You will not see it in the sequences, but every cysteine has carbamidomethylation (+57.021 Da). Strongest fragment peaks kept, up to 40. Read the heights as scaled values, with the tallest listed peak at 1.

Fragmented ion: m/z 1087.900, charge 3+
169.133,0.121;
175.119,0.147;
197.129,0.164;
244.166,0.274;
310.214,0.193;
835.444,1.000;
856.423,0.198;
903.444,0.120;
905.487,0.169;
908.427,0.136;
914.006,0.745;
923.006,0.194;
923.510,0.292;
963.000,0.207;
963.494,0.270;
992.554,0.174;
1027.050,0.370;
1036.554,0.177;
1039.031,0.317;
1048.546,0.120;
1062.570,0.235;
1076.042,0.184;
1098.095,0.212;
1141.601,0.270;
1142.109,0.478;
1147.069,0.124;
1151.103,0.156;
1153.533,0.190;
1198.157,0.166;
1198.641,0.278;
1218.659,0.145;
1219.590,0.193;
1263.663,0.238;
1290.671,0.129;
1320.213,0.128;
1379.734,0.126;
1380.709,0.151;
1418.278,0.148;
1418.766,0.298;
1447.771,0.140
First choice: GALSPVLMLSAAPEPPPRPPPALS[Phospho]PPGPGSAPR [highly likely]
Mods: phosphorylation on S24; Molecular formula: C144H234N39O43PS; Calculated monoisotopic mass: 3260.6781 Da; Explained intensity: 59%; Bonds covered: 5 of 32; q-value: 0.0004; Protein: Tetratricopeptide repeat protein 9B (Ttc9b, Q9D6E4); Protein's organism: Mus musculus; Neutral mass: 3260.678 Da
Peak labels:
169.133,0.121 <int(PV-CO)>;
175.119,0.147 <y1>;
197.129,0.164 <int(PV)>;
244.166,0.274 <?>;
310.214,0.193 <int(PVL)>;
835.444,1.000 <y9>;
856.423,0.198 <?>;
903.444,0.120 <?>;
905.487,0.169 <?>;
908.427,0.136 <?>;
914.006,0.745 <y19-H3PO4++>;
923.006,0.194 <?>;
923.510,0.292 <?>;
963.000,0.207 <y19++>;
963.494,0.270 <y19++ isotope>;
992.554,0.174 <?>;
1027.050,0.370 <y21-H3PO4++>;
1036.554,0.177 <?>;
1039.031,0.317 <?>;
1048.546,0.120 <?>;
1062.570,0.235 <y22-H3PO4++>;
1076.042,0.184 <y21++>;
1098.095,0.212 <y23-H3PO4++>;
1141.601,0.270 <y24-H3PO4++>;
1142.109,0.478 <y24-H3PO4++ isotope>;
1147.069,0.124 <y23++>;
1151.103,0.156 <?>;
1153.533,0.190 <?>;
1198.157,0.166 <y25-H3PO4++>;
1198.641,0.278 <?>;
1218.659,0.145 <?>;
1219.590,0.193 <?>;
1263.663,0.238 <y26-H3PO4++>;
1290.671,0.129 <?>;
1320.213,0.128 <y27-H3PO4++>;
1379.734,0.126 <y15-H3PO4>;
1380.709,0.151 <?>;
1418.278,0.148 <y29-H3PO4++>;
1418.766,0.298 <?>;
1447.771,0.140 <?>

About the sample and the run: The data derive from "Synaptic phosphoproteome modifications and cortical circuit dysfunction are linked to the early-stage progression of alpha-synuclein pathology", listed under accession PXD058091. Sample source (organism): Mus musculus. Sample conditions: strain: C57; material: sensorimotor cortex homogenate; treatment: monomeric alpha-synuclein (control); time: 3 months post-injection; extract: phosphopeptide enrichment (PolyMAC). The digestion used trypsin. MS instrument: Orbitrap Fusion Lumos | fragmentation: HCD.